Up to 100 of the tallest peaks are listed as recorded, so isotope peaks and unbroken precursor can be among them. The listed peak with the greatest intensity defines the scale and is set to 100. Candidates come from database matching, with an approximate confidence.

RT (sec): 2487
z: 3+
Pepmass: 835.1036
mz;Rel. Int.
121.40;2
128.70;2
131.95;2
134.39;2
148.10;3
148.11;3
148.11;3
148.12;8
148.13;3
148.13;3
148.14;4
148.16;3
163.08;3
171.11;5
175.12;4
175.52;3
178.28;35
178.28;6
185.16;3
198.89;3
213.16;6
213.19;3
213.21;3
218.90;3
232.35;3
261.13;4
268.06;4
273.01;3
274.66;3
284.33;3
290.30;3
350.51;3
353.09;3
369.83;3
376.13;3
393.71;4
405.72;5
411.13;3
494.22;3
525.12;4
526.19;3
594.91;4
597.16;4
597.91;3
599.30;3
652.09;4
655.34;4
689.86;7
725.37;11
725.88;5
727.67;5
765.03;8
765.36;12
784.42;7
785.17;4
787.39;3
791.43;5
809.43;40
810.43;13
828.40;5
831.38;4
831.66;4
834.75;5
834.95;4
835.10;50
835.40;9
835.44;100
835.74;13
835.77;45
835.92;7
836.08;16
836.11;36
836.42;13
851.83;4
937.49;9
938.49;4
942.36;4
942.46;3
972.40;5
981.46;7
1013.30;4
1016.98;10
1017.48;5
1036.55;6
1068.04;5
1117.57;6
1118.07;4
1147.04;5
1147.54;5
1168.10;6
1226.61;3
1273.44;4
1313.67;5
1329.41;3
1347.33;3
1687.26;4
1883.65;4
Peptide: AVVVM(ox)DSDHIILSAVQPETVAHR
Posterior probability: 0.90
Chemical formula: C108H179N31O35S
Mass error: -0.4 ppm
Intensity explained: 48%
Backbone bonds with an ion: 8 of 22
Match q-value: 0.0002
Protein: Extracellular matrix regulatory protein A (remA, Q7WY72)
Precursor neutral mass: 2502.289 Da
Order not fixed by the main ion series: A1-V2, M5-L12, S13-A14, P17-H22
Ions assigned:
ion	m/z
b2	171.11
y1	175.12
b12 2+	655.34
b13-H2O 2+	689.86
b14-H2O 2+	725.37
b14-H2O 2+ iso1	725.88
y7	809.43
y7 iso1	810.43
p 3+	835.10
p 3+ iso1	835.44
p 3+ iso2	835.77
p 3+ iso3	836.11
y8	937.49
y8 iso1	938.49
y9	1036.55
y19 2+	1068.04
y20 2+	1117.57
y20 2+ iso1	1118.07

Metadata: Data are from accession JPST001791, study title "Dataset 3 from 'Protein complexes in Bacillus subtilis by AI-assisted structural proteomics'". Species of origin: Bacillus subtilis subsp. subtilis str. 168. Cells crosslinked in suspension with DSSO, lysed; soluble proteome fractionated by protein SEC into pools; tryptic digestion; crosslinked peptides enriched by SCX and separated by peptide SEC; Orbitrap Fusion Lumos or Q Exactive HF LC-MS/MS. Conditions of this sample: strain: 168; material: cells, soluble proteome; treatment: in-cell crosslinking with DSSO; extract: crosslinked peptides enriched by cation exchange and size exclusion chromatography. The enzyme used for digestion was trypsin. These spectra were measured on Orbitrap Fusion Lumos.